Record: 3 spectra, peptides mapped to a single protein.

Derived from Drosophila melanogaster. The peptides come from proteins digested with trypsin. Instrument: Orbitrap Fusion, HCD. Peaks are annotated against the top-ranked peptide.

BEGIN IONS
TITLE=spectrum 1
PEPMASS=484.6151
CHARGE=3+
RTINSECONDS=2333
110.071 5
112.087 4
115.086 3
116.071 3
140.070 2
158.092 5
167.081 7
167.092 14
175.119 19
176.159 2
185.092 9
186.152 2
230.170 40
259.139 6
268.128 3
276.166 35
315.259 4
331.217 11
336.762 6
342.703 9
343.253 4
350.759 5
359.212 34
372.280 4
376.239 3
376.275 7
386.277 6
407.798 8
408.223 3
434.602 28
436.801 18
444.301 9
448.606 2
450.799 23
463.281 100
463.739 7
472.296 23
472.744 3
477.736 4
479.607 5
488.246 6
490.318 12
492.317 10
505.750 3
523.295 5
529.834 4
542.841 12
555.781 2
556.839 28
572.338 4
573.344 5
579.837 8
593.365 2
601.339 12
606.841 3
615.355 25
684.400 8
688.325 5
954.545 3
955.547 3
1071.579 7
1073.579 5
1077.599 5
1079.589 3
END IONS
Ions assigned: 463.281 is p-CH4SO^3 | 230.170 is cleaved tag | 276.166 is y2 | 450.799 is b4^2 | 175.119 is y1 | 579.837 is b6-H2O^2 | 386.277 is b3^2 | 259.139 is y2-NH3 | 488.246 is y4-CH4SO | 158.092 is y1-NH3 | 350.759 is b2^2 | 688.325 is y6-CH4SO | 315.259 is a1 | 112.087 is immonium R-NH3 | 343.253 is b1
Best match: [TMT6plex]-LK[TMT6plex]AEM[Oxidation]ETR
Estimated confidence: 99%

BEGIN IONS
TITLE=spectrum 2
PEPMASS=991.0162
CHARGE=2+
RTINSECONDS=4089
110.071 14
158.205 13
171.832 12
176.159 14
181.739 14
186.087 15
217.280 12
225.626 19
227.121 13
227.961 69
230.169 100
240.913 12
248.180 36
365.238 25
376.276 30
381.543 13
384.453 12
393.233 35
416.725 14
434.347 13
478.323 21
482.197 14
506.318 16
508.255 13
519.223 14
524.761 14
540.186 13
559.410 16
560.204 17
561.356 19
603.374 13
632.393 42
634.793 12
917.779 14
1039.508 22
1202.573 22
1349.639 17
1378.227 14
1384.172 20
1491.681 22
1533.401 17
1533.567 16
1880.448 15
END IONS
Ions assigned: 230.169 is cleaved tag | 632.393 is y4 | 393.233 is b1 | 376.276 is y1 | 365.238 is a1 | 1202.573 is b8 | 1039.508 is b7 | 478.323 is a2 | 561.356 is y3 | 1349.639 is b9 | 506.318 is b2
Best match: [TMT6plex]-YLSGC[Carbamidomethyl]TQYFANAK[TMT6plex]
Estimated confidence: 99%

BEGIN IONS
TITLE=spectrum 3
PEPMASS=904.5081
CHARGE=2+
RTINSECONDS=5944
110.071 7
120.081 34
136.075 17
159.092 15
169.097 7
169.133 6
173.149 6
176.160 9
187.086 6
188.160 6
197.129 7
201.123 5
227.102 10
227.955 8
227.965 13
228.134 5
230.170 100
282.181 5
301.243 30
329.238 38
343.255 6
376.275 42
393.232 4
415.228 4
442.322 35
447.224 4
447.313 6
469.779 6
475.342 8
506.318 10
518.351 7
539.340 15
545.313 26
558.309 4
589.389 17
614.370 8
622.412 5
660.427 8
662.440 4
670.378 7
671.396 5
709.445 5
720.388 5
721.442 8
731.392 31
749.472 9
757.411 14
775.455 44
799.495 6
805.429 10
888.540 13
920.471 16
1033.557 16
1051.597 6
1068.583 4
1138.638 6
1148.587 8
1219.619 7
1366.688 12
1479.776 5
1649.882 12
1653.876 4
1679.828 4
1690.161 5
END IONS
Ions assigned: 230.170 is cleaved tag | 775.455 is b5 | 376.275 is y1 | 329.238 is b1 | 442.322 is b2 | 120.081 is immonium F | 731.392 is y10-H2O^2 | 301.243 is a1 | 136.075 is immonium Y | 589.389 is b3 | 920.471 is y5 | 1033.557 is y6 | 539.340 is y2 | 757.411 is y4 | 888.540 is b6 | 1366.688 is y9 | 660.427 is b4 | 1148.587 is y7 | 670.378 is y3 | 1219.619 is y8 | 1051.597 is b7 | 1138.638 is b8 | 1479.776 is y10 | 447.224 is int LFAD
Best match: [TMT6plex]-VLFADLYSMYK[TMT6plex]
Estimated confidence: 99%

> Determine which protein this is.
Myosin heavy chain 95F (jar, Q01989).

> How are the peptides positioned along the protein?
YLSGCTQYFANAK (273-285), VLFADLYSMYK (704-714), LKAEMETR (955-962).

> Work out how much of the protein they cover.
The sequence coverage is 32 of 1253 residues, equal to 3%.